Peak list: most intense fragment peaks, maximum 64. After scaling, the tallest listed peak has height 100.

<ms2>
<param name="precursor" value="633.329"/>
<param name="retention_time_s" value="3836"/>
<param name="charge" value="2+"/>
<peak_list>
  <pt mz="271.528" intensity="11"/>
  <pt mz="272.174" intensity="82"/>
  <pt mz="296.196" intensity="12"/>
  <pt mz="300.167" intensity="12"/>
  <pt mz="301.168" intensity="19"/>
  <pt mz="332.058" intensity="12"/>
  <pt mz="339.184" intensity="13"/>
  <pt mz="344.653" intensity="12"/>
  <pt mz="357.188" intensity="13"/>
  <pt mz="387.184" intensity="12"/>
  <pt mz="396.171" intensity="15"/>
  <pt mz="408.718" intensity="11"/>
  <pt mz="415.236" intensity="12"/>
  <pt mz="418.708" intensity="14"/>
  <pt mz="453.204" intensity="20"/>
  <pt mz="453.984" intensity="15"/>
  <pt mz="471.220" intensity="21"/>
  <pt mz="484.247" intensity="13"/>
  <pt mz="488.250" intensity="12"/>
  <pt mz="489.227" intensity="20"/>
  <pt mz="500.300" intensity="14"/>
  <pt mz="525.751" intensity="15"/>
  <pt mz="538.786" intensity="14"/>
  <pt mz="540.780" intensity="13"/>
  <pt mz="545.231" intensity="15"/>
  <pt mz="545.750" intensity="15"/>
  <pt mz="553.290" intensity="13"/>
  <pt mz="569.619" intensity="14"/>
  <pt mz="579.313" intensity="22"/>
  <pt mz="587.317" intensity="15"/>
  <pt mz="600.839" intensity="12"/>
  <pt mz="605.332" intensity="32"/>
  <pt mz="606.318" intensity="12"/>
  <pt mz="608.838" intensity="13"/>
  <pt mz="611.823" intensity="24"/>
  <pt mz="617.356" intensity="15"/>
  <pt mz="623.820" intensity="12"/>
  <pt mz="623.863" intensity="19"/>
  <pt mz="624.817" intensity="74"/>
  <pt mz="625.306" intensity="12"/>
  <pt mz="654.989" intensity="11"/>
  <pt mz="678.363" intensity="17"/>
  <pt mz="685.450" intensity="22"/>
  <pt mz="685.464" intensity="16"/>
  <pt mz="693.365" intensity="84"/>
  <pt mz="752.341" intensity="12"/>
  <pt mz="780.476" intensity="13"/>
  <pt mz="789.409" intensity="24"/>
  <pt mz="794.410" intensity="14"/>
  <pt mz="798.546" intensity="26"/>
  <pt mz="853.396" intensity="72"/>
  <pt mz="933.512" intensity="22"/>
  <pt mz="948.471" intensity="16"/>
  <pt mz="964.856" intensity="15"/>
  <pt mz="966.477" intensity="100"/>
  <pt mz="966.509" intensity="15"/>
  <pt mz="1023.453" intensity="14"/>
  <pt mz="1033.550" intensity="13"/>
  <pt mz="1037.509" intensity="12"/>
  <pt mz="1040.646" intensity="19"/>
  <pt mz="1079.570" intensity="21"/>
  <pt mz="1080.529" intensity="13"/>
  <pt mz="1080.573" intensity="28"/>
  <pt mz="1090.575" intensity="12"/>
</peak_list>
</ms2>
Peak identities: 693.365 (y6), 853.396 (y7 +C(cam)), 966.477 (y8 +L), 1079.570 (y9 +L), 300.167 (b2 +WL), 948.471 (y8-H2O), 272.174 (a2), 624.817 (precursor-NH3(2+)), 1080.573 (y9 isotope)
Possible identities:
#1 WLLC(cam)NGSLFR, probability 90%
Formula: C58H88N16O14S; Share of listed intensity explained: 36%; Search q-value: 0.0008; Protein's organism: Homo sapiens; Observed mass: 1264.643 Da; Order not shown by the fragments: N5-R10

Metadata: This sample is of Homo sapiens origin. Sample conditions: strain: FreeStyle 293-F; material: cells; treatment: biotinylated GCGR agonist; dose: 1 µM; time: 10 min. Enzyme used for proteolysis: trypsin.